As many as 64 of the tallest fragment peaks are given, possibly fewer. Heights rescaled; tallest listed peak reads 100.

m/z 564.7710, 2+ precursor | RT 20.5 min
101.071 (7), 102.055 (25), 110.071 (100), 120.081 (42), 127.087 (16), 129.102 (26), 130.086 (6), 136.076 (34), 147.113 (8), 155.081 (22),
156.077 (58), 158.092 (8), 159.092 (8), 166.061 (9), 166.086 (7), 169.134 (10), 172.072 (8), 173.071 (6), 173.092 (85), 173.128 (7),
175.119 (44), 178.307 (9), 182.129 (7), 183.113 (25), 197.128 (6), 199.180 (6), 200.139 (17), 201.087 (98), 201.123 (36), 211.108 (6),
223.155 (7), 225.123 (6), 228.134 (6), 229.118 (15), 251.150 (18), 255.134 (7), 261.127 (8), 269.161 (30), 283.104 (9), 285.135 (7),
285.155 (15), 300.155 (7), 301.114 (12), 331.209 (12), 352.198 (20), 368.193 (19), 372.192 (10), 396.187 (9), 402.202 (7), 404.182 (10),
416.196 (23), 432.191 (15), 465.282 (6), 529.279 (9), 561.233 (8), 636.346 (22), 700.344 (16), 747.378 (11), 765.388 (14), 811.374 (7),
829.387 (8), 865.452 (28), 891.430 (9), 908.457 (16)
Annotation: 102.055 (imm(E)) | 110.071 (imm(H)) | 156.077 (y1) | 173.092 (a2) | 201.087 (b2) | 251.150 (y2-H2O) | 269.161 (y2) | 283.104 (int. EGN-H2O) | 285.155 (int. GNI) | 300.155 (b3) | 301.114 (int. EGN) | 352.198 (y3-CH4SO) | 416.196 (y3) | 432.191 (int. GNIM(+15.99)) | 465.282 (y4-CH4SO) | 529.279 (y4) | 636.346 (y6-CH4SO) | 700.344 (y6) | 765.388 (y7-CH4SO) | 811.374 (y7-H2O) | 829.387 (y7)
Rank 1: AEVEGNIM(+15.99)IH
Match confidence: 99%
Other possibilities: -
Modified residues: oxidation on M8
Formula: C47H77N13O17S
Theoretical neutral mass: 1127.5281 Da
Error: -0.6 ppm
Peptide ends: one end was not made by the enzyme

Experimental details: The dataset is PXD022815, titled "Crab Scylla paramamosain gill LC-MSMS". The sample analysed here came from Scylla paramamosain. Cleavage enzyme: trypsin. Peptides were fragmented with HCD and the spectra were recorded on Orbitrap Fusion Lumos.